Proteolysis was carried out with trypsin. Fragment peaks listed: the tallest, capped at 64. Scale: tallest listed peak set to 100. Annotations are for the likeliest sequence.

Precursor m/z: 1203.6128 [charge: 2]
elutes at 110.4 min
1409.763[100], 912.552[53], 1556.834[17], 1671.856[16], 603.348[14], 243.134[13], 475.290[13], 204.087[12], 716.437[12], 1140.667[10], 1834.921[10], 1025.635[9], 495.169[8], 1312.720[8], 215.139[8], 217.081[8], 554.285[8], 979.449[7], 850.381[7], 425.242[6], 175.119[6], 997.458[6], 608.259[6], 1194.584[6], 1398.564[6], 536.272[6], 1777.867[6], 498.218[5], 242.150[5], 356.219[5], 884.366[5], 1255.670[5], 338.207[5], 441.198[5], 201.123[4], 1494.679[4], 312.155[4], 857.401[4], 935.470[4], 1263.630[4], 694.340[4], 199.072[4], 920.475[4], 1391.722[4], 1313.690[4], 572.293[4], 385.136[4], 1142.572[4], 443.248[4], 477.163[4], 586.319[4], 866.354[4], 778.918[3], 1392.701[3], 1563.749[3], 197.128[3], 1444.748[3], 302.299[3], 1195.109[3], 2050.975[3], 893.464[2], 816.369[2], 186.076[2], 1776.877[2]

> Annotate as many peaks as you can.
ion	m/z
internal PV	197.128
internal SE-H2O	199.072
internal LS	201.123
a2	215.139
internal SE	217.081
internal IQ	242.150
b2	243.134
b3-H2O	338.207
b3	356.219
internal PGDD	385.136
b4-H2O	425.242
internal DDIP	441.198
b4	443.248
y5	475.290
internal SEYD	495.169
internal PGDDI	498.218
b5-H2O	554.285
b5	572.293
y6-NH3	586.319
y6	603.348
y7	716.437
y15++	778.918
b7	850.381
y9	912.552
b8-H2O	979.449
b8	997.458
y10	1025.635
y11	1140.667
p-NH3++	1195.109
y13	1312.720
y14	1409.763
b13	1494.679
y15	1556.834
y16	1671.856
y17	1834.921
y19	2050.975

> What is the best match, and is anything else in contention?
ELLSEYDFPGDDIPVIQGSALK - high, 99%

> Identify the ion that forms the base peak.
m/z 1409.763 represents y14, namely the last 14 residues (PGDDIPVIQGSALK), charge 1+.

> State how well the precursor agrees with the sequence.
Since the calculated m/z is 1203.6074, the error works out to +4.5 ppm.

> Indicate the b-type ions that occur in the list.
b2, b3, b4, b5, b7, b8 and b13.

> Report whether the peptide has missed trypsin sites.
Zero.